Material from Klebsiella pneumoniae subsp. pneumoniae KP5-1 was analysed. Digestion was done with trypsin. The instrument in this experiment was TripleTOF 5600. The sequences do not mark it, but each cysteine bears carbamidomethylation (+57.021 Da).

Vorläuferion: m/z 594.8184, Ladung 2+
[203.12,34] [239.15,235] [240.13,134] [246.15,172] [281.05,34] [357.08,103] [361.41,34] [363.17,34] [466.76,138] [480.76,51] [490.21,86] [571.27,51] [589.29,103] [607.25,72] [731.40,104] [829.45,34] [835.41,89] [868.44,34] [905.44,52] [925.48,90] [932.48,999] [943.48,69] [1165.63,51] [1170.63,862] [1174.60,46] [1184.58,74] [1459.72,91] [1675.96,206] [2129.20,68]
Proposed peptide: QKPVFVEDAR, 99%
Modified residues: none
Elemental formula: C53H85N15O16
Theoretical neutral mass: 1187.6299 Da
Explained intensity: 52%
Precursor neutral mass: 1187.622 Da
Fragment annotation:
[203.12,34](?) [239.15,235](b2-H2O) [240.13,134](b2-NH3) [246.15,172](y2) [281.05,34](?) [357.08,103](?) [361.41,34](?) [363.17,34](?) [466.76,138](y8^2) [480.76,51](?) [490.21,86](y4) [571.27,51](y5-H2O) [589.29,103](y5) [607.25,72](?) [731.40,104](?) [829.45,34](?) [835.41,89](y7) [868.44,34](?) [905.44,52](?) [925.48,90](b8-H2O) [932.48,999](y8) [943.48,69](b8) [1165.63,51](?) [1170.63,862](?) [1174.60,46](?) [1184.58,74](?) [1459.72,91](?) [1675.96,206](?) [2129.20,68](?)